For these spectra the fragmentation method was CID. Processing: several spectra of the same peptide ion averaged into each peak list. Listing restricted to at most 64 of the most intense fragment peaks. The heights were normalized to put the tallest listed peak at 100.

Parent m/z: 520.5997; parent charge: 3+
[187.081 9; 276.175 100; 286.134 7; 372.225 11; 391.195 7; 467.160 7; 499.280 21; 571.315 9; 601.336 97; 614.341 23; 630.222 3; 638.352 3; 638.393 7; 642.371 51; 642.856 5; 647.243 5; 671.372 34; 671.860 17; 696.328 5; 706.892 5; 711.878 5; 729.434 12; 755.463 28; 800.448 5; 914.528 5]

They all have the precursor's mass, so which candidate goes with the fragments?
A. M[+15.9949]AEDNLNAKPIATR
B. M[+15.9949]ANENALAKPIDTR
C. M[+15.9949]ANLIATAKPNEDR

Which one? B, M[+15.9949]ANENALAKPIDTR. The counts of b and y ions that match are 3 for A, 9 for B and 4 for C.

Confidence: 0.99
Ions assigned: y2 = 276.175 | y3 = 391.195 | y5 = 601.336 | y11^2+ = 614.341 | b6-NH3 = 630.222 | b6 = 647.243 | y12^2+ = 671.372 | b7-CH4SO = 696.328 | y13^2+ = 706.892 | y6 = 729.434 | y7 = 800.448